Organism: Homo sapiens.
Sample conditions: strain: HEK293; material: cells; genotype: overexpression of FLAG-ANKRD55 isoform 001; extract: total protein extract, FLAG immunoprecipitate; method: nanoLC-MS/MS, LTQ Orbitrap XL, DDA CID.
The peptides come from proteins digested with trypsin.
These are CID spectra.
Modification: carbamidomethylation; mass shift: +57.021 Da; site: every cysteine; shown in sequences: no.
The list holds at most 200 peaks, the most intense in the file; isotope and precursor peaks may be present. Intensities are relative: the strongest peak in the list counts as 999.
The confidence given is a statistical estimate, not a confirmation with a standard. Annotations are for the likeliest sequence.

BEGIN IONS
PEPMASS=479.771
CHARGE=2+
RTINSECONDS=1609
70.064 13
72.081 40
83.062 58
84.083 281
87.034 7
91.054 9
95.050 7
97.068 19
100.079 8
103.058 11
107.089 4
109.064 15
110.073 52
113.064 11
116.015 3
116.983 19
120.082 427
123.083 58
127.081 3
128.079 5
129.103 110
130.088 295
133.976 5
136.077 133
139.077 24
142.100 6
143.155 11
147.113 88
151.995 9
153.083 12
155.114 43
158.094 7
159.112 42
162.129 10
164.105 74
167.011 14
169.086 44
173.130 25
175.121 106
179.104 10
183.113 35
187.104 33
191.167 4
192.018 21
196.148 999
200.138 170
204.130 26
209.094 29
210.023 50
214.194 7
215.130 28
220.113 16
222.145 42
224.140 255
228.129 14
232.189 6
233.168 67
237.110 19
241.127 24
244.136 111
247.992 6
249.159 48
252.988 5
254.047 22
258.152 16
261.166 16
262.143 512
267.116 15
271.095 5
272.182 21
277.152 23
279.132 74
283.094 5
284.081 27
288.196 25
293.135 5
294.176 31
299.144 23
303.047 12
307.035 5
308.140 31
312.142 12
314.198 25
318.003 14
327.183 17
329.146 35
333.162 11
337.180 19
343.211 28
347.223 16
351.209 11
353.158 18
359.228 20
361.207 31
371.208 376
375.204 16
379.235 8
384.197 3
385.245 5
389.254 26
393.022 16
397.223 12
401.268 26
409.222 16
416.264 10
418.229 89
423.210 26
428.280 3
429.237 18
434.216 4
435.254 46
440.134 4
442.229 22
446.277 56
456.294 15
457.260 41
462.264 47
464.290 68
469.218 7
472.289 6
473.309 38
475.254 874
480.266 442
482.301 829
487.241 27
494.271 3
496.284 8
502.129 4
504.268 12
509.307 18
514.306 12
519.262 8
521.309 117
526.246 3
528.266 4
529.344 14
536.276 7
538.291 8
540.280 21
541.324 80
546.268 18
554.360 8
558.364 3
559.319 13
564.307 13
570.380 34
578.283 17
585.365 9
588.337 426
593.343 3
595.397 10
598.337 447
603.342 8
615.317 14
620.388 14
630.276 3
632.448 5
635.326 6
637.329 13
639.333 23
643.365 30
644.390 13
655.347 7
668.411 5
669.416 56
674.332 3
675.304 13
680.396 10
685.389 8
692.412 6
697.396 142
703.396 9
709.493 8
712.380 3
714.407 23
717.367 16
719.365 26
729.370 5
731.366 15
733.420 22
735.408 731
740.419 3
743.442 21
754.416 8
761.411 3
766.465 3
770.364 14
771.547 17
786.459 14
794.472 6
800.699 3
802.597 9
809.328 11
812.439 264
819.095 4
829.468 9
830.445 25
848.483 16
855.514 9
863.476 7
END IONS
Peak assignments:
72.08  Imm-V
84.08  Imm-K-NH3
129.10  y1-H2O
130.09  y1-NH3
147.11  y1
183.11  b2-NH3
200.14  b2
262.14  y2
361.21  y3
371.21  y7-H2O²⁺
598.34  b6
697.40  b7
812.44  b8
830.45  y8
Matches:
  KANVNAVDK (prob. 0.90)
Mods: none; Calculated mass: 957.5243 Da; Intensity explained: 25%; Bonds covered: 5 of 8; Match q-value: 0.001; Taxon: Homo sapiens; Observed mass: 957.527 Da; Residues whose order the peaks leave open: N3-A6